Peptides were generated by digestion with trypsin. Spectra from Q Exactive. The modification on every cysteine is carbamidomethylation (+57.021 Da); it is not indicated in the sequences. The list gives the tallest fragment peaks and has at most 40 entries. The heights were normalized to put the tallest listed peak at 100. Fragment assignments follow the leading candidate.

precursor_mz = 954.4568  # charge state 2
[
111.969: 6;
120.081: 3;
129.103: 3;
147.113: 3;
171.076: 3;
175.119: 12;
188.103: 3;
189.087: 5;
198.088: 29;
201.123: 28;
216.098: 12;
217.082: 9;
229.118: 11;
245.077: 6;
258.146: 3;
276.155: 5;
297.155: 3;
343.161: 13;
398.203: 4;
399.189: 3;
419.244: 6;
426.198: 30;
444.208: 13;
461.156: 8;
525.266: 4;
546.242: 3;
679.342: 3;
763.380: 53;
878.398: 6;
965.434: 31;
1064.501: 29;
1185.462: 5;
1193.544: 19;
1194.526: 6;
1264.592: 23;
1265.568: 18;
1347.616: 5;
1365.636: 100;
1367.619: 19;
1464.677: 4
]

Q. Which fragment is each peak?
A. 175.119 = y1; 419.244 = y3; 763.380 = y7; 878.398 = y8; 965.434 = y9; 1064.501 = y10; 1193.544 = y11; 1264.592 = y12; 1365.636 = y13; 229.118 = b2; 343.161 = b3; 444.208 = b4; 1347.616 = y13-18; 426.198 = b4-18; 525.266 = b5-18; 201.123 = a2; 188.103 = NT-28 internal; 198.088 = NT-18 internal; 216.098 = NT internal

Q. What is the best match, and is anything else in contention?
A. DINTVTAEVSDGSAEMLR
Match confidence: 99%

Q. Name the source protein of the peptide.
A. Methyl-accepting chemotaxis protein (TPE_1979, S6A117, Treponema pedis), residues 617 to 634.

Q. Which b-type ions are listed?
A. b2, b3 and b4.

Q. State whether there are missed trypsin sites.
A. There are none.

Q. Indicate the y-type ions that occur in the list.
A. y1, y3, y7, y8, y9, y10, y11, y12 and y13.